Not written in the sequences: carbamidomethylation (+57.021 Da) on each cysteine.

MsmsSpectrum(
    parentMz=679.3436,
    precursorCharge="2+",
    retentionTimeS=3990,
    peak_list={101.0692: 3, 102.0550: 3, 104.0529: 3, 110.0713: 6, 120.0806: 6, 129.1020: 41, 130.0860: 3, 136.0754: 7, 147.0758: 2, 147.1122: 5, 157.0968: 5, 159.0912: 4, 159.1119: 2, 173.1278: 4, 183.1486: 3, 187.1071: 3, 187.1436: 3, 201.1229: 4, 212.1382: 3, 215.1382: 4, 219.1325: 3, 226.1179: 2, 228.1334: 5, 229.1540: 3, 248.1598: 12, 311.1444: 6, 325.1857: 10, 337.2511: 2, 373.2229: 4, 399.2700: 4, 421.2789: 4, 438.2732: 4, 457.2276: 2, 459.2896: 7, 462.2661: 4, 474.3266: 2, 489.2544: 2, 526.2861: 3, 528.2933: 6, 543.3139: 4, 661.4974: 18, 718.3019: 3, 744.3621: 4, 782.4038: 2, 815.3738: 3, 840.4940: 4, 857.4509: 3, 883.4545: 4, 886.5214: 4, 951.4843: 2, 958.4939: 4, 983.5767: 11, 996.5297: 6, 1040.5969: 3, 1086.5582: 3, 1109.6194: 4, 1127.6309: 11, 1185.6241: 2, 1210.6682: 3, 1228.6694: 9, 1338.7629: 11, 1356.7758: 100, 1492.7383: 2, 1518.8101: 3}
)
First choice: GDVGATITDPFKH
Est. probability: 90%
Calculated mass: 1356.6674 Da; Matched intensity: 8%; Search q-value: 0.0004; From protein: Destrin (Dstn, Q9R0P5); Position in protein: 58-70; Taxon: Mus musculus; Residues the ladder does not order: G1-D2, G4-A5, T8-D9, P10-H13
Peak identities:
- y4+, 528.2933
- y6+ +TD, 744.3621
- y7+ +I, 857.4509
- y8+ +T, 958.4939
- y10+ +GA, 1086.5582
- y11+ +V, 1185.6241
- immonium H, 110.0713
- immonium F, 120.0806

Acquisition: Organism: Mus musculus. The peptides were analyzed without enzymatic digestion. Instrument: Q Exactive.